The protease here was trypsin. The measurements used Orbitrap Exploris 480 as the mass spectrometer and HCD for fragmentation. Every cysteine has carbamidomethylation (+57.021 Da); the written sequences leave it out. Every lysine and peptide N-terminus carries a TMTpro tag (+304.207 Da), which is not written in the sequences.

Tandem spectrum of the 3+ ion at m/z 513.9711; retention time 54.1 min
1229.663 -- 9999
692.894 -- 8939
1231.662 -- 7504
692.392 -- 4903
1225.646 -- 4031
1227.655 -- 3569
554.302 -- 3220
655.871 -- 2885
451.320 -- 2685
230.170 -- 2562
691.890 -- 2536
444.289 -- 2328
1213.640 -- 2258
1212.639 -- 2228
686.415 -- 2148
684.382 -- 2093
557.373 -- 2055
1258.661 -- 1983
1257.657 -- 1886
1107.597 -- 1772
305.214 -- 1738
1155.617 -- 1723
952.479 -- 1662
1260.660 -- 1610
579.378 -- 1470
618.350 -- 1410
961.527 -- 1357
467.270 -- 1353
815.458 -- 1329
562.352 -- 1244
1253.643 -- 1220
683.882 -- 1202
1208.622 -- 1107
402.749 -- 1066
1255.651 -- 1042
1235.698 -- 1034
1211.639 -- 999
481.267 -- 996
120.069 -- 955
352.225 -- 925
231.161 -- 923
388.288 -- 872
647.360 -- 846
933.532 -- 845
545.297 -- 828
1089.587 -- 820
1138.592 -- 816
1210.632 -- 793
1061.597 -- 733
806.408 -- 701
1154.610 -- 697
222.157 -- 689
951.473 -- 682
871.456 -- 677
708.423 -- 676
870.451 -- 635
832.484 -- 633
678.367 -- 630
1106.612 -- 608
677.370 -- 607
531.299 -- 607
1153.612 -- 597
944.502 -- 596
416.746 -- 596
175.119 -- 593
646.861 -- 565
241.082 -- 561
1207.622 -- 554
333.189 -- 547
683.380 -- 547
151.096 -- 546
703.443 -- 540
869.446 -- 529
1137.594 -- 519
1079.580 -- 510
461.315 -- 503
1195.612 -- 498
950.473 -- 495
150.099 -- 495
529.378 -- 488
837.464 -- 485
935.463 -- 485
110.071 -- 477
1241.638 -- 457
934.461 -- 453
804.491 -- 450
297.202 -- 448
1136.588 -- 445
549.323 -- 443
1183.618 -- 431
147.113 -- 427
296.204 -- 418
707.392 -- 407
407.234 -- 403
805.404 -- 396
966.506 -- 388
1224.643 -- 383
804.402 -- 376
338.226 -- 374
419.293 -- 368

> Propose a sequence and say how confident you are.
{"RIEEEQK": "highly likely", "RLEEEQK": "less likely"}

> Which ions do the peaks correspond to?
231.161 b1++
305.214 tag ion
352.225 b3++
416.746 b4++
451.320 y1
461.315 b1
481.267 b5++
531.299 y6-H2O++
545.297 b6++
557.373 b2-NH3
562.352 y2-NH3
579.378 y2
686.415 b3-NH3
703.443 b3
708.423 y3
804.491 a4
815.458 b4-NH3
832.484 b4
837.464 y4
933.532 a5
944.502 b5-NH3
961.527 b5
966.506 y5
1061.597 a6
1089.587 b6

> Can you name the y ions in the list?
y1, y2, y3, y4 and y5.

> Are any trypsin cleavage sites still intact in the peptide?
Count: 1. Location: after R1.

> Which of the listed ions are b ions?
b1, b3, b4, b5 and b6.

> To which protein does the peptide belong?
Tyrosine-protein phosphatase non-receptor type 11 (PTPN11, Q06124), residues 528 to 534 (not unique: other genes encoding it, 3).